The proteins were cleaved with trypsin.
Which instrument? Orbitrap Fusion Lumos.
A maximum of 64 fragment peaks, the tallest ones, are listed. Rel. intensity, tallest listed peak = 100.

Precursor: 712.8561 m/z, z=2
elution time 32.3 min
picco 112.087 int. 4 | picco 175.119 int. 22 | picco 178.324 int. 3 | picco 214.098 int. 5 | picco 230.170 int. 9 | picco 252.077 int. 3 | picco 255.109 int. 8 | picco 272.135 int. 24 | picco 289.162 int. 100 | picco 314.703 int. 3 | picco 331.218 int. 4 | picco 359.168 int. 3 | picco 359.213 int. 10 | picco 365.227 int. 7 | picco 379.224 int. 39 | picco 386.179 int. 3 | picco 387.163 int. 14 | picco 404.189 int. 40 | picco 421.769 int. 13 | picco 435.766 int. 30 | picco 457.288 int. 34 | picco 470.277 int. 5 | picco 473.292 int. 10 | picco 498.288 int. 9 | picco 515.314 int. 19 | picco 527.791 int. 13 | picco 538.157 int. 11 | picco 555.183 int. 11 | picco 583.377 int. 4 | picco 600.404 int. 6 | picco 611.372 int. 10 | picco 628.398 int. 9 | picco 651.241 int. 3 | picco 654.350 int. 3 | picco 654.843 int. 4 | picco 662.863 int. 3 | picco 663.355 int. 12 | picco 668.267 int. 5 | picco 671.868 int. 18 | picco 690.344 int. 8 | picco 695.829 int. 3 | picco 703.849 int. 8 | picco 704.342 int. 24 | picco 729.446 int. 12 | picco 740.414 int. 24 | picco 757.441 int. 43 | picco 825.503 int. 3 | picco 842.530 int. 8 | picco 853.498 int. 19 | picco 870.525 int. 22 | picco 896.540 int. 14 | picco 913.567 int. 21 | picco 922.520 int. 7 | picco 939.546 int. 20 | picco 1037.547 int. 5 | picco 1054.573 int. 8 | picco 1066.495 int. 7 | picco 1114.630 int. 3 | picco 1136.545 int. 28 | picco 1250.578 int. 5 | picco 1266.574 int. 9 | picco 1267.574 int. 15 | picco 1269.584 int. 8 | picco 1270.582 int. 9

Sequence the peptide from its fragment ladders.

In neutral form, the 2+ precursor at m/z 712.8561 has a mass of 1423.698 Da.

y-ion series, C-terminus onward, starting at 19.018 (water plus a proton):
y1 175.119: +156.101 = R
y2 289.162: +114.043 = N
y3 404.189: +115.027 = D
y4 555.183: +150.994 = C(+47.98)
y5 668.267: +113.084 = L/I
y ion 1066.495: +398.228 = residues not identified by this step
Final y -> MH+: 358.21 = E with the terminal +229.16

Series: b; read from: N-terminus; start: a proton (1.007):
b1 359.213: +358.206 = E with the terminal +229.16
b2 515.314: +156.101 = R
b3 628.398: +113.084 = L/I
b4 757.441: +129.043 = E
b5 870.525: +113.084 = L/I
b ion 1136.545: +266.020 = residues not identified by this step
b ion 1250.578: +114.033 = N
Spacing between the final b ion and MH+ minus water: 156.12 = R

[+229.1629]-ERLELC[+47.9847]DNR is the matched peptide, and its calculated mass is 1423.693 Da. Caveat: nothing in these steps tells L from I.

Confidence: 0.90
Ions assigned: 112.09 is immonium R-NH3; 175.12 is y1; 230.17 is whole tag; 272.14 is y2-NH3; 289.16 is y2; 331.22 is a1; 359.21 is b1; 379.22 is b4^2+; 386.18 is y3-H2O; 387.16 is y3-NH3; 404.19 is y3; 435.77 is b5^2+; 498.29 is b2-NH3; 515.31 is b2; 538.16 is y4-NH3; 555.18 is y4; 600.40 is a3; 611.37 is b3-NH3; 628.40 is b3; 651.24 is y5-NH3; 668.27 is y5; 703.85 is precursor-H2O^2+; 704.34 is precursor-NH3^2+; 729.45 is a4; 740.41 is b4-NH3; 757.44 is b4; 842.53 is a5; 853.50 is b5-NH3; 870.53 is b5; 1066.50 is y8; 1136.55 is b7; 1250.58 is b8